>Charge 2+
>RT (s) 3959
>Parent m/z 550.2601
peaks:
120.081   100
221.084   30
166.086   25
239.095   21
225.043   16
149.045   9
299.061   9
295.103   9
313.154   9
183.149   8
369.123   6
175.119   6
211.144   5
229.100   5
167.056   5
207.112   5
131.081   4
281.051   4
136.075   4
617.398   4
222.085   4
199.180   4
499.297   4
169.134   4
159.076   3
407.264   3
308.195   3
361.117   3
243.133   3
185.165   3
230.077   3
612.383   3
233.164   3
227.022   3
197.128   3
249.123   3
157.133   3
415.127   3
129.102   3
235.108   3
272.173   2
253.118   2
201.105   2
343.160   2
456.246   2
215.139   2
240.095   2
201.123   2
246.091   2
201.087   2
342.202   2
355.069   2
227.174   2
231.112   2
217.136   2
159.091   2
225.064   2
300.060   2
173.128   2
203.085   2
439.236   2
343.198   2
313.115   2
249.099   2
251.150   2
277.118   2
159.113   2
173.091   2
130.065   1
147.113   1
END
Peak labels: 120.081: imm. F; 166.086: y1; 199.180: a2; 227.174: b2; 313.154: y2; 342.202: b3; 343.160: internal LDN; 361.117: internal DNM; 456.246: b4
Sequence: LLDNMAEFF
ID confidence: 0.45

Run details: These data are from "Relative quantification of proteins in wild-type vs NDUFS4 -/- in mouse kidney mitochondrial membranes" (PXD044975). Organism of origin: Mus musculus. Recorded for this sample: material: kidney mitochondrial membranes; genotype: wild type; health: healthy; time: age 4-5 weeks. The proteins underwent trypsin digestion. The peptide ions were fragmented by HCD; the mass spectrometer was Q Exactive HF.